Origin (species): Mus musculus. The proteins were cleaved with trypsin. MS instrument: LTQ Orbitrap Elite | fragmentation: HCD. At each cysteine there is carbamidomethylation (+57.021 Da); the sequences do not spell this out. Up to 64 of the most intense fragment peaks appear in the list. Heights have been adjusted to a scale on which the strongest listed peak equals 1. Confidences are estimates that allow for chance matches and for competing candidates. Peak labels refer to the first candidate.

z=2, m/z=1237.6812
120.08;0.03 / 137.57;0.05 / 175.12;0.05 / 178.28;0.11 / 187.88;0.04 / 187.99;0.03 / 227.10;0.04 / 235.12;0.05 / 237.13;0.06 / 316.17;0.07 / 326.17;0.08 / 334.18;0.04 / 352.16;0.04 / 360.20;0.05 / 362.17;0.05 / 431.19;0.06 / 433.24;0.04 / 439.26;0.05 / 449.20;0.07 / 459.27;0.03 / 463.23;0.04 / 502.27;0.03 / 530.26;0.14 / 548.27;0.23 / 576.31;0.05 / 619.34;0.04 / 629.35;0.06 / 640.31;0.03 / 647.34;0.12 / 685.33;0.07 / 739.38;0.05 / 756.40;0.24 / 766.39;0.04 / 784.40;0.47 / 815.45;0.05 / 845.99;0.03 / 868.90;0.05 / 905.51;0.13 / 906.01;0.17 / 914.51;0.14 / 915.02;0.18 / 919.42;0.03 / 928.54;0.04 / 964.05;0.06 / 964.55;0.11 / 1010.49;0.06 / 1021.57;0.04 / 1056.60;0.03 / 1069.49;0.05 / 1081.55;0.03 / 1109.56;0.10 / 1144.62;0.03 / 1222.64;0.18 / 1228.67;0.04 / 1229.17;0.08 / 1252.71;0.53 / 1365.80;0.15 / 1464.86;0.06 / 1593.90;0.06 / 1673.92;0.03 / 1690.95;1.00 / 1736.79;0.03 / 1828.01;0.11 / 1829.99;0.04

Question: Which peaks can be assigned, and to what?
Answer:
120.08,imm(F)
175.12,y1
227.10,internal-PE
235.12,internal-HP
237.13,internal-VH
316.17,b3-H2O
326.17,internal-PEV
334.18,b3
352.16,internal-DVH
360.20,y3
362.17,internal-FVD
433.24,b4
439.26,internal-PEVI
449.20,internal-SFVD
459.27,y4
463.23,internal-VHPE
530.26,b5-H2O
548.27,b5
619.34,a6
647.34,b6
756.40,a7
766.39,b7-H2O
784.40,b7
815.45,y7
845.99,y15++
905.51,y16-H2O++
906.01,y16-NH3++
914.51,y16++
915.02,y16++ isotope
928.54,y8
964.05,y17++
964.55,y17++ isotope
1010.49,b9
1021.57,y18++
1056.60,y9
1109.56,b10
1144.62,y20++
1222.64,b11
1228.67,prec-H2O++
1229.17,prec-NH3++
1252.71,y11
1365.80,y12
1464.86,y13
1593.90,y14
1673.92,y15-NH3
1690.95,y15
1828.01,y16

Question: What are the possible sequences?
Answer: VSFVDVHPEVIPVQLWGLVGQR 0.99

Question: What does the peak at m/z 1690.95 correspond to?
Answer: m/z 1690.95 is identified as y15, representing the last 15 residues (PEVIPVQLWGLVGQR), charge 1+.

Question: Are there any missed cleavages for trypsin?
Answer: No.